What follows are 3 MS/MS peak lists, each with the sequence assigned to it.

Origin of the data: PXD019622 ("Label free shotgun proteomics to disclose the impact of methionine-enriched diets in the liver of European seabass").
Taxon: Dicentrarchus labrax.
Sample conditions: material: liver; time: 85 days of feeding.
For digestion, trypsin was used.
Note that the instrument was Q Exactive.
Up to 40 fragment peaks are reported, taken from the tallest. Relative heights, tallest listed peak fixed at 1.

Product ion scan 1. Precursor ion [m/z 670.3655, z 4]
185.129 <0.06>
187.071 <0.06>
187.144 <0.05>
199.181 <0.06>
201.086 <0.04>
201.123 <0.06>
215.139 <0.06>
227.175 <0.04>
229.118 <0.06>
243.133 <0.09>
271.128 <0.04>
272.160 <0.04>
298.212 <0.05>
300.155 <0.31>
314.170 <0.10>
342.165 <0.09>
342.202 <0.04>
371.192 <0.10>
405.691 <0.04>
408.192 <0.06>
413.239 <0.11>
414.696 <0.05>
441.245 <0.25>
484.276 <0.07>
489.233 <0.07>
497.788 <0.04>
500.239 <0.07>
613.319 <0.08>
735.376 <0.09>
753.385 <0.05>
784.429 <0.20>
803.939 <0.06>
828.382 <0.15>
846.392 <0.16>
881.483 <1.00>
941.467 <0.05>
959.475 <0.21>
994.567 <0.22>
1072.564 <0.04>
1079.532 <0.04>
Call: KEGNASGTTLLEALDAILPPARPTDK, probability 0.90
Mods: none | Cleavages seen: 7 of 25 | Order taken from the database: K1-A5, S6-T9, E12-I17, P20-K26
Marked peaks:
- 784.429: y7
- 881.483: y8 +P
- 441.245: y8^2
- 994.567: y9 +L
- 497.788: y9^2
- 803.939: y15^2
- 500.239: b5
- 846.392: b9
- 959.475: b10 +L
- 1072.564: b11 +L
- 828.382: b9-18
- 414.696: b9-18^2
- 941.467: b10-18
- 185.129: internal AL
- 187.071: internal EG
- 187.144: internal TL-28
- 199.181: internal LL-28
- 201.086: internal EA
- 201.123: internal LD-28
- 215.139: internal TL
- 227.175: internal LL
- 229.118: internal LD
- 243.133: internal LE
- 298.212: internal AIL
- 300.155: internal ALD
- 314.170: internal LEA
- 371.192: internal ALDA
- 413.239: internal LDAI

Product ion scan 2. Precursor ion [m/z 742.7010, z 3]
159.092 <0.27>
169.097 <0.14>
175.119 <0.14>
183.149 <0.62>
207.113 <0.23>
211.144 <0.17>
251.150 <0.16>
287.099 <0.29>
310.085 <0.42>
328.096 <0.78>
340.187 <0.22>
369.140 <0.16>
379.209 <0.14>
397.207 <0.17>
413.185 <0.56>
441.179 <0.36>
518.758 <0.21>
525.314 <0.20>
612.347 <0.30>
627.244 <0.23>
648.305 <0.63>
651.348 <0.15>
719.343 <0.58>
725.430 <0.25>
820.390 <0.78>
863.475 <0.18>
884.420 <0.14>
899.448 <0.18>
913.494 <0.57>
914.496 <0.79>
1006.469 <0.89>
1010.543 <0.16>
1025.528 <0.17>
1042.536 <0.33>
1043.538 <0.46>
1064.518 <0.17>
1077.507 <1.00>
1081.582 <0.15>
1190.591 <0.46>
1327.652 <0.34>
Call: VN[Deamidated]GNLETAVHLAWTAGSNNTR, probability 0.85
Mods: deamidation on N2 | Cleavages seen: 8 of 20 | Order taken from the database: V1-V9, G16-T20
Marked peaks:
- 175.119: y1 +R
- 648.305: y6
- 719.343: y7 +A
- 820.390: y8 +T
- 1006.469: y9 +W
- 1077.507: y10 +A
- 1190.591: y11 +L
- 1327.652: y12 +H
- 899.448: b9
- 518.758: b10^2 +H
- 369.140: b4-17
- 287.099: internal N[Deamidated]GN
- 159.092: Imm-W

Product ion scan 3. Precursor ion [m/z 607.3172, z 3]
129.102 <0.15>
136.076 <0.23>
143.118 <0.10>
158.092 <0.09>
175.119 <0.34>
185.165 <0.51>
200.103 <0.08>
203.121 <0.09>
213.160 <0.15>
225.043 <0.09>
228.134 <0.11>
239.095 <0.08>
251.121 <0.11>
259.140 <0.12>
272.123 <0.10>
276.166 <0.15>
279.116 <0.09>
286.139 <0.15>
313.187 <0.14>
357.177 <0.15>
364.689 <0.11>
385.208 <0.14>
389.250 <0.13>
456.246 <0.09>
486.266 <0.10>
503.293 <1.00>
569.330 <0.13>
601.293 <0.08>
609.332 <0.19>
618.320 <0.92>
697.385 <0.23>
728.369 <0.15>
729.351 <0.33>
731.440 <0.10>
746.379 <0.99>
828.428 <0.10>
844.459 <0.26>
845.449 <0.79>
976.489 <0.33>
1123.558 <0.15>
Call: IVGDLAQFMVQN[Deamidated]NLTR, probability 0.98
Mods: deamidation on N12 | Cleavages seen: 12 of 15 | Order taken from the database: I1-V2, G3-D4, L5-A6
Marked peaks:
- 175.119: y1 +R
- 276.166: y2 +T
- 389.250: y3 +L
- 503.293: y4 +N
- 618.320: y5 +N[Deamidated]
- 746.379: y6 +Q
- 845.449: y7 +V
- 976.489: y8 +M
- 1123.558: y9 +F
- 213.160: b2 +IV
- 385.208: b4 +GD
- 569.330: b6 +LA
- 697.385: b7 +Q
- 844.459: b8 +F
- 158.092: y1-17
- 259.140: y2-17
- 486.266: y4-17
- 601.293: y5-17
- 728.369: y6-18
- 729.351: y6-17
- 364.689: y6-18^2
- 828.428: y7-17
- 185.165: a2
- 200.103: internal AQ
- 228.134: internal VQ
- 251.121: internal FM-28
- 272.123: internal VGD
- 279.116: internal FM
- 286.139: internal GDL
- 313.187: internal LAQ
- 357.177: internal GDLA